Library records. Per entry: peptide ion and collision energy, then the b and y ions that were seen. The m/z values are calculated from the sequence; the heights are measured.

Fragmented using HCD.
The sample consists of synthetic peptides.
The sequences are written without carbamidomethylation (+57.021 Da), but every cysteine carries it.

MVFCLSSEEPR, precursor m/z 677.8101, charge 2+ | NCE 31
175.119:0.05 [y1]
231.116:0.52 [b2]
272.172:0.42 [y2]
378.185:0.13 [b3]
401.214:0.09 [y3]
489.221:0.07 [y8^2]
530.257:0.07 [y4]
538.215:0.06 [b4]
562.756:0.10 [y9^2]
617.289:0.25 [y5]
704.321:1.00 [y6]
817.405:0.70 [y7]
977.436:0.60 [y8]
1124.504:0.69 [y9]
1223.573:0.05 [y10]

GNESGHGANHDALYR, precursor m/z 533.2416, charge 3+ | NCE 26
172.072:0.41 [b2]
175.119:0.12 [y1]
301.114:0.18 [b3]
387.698:0.16 [y6^2]
451.266:0.09 [y3]
481.197:0.17 [b10^2]
508.749:0.21 [y9^2]
522.303:0.23 [y4]
538.711:0.40 [b11^2]
577.279:0.25 [y10^2]
605.789:0.57 [y11^2]
637.330:0.27 [y5]
649.305:1.00 [y12^2]
713.827:0.65 [y13^2]

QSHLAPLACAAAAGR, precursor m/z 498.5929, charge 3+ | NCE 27
175.119:0.03 [y1]
223.130:0.01 [y5^2]
232.140:0.08 [y2]
258.648:0.03 [y6^2]
269.143:0.01 [b5^2]
303.178:0.23 [y3]
317.669:0.25 [b6^2]
338.663:0.26 [y7^2]
353.157:0.01 [b3]
374.211:0.75 [b7^2]
374.215:0.75 [y4]
409.730:0.23 [b8^2]
445.252:1.00 [y5]
466.241:0.06 [b4]
479.250:0.07 [y10^2]
489.745:0.21 [b9^2]
516.289:0.85 [y6]
525.263:0.12 [b10^2]
537.278:0.34 [b5]
560.782:0.06 [b11^2]
596.301:0.01 [b12^2]
634.331:0.08 [b6]
676.320:0.53 [y7]
747.415:0.35 [b7]
818.452:0.46 [b8]
860.441:0.02 [y9]
978.483:0.05 [b9]
1049.520:0.02 [b10]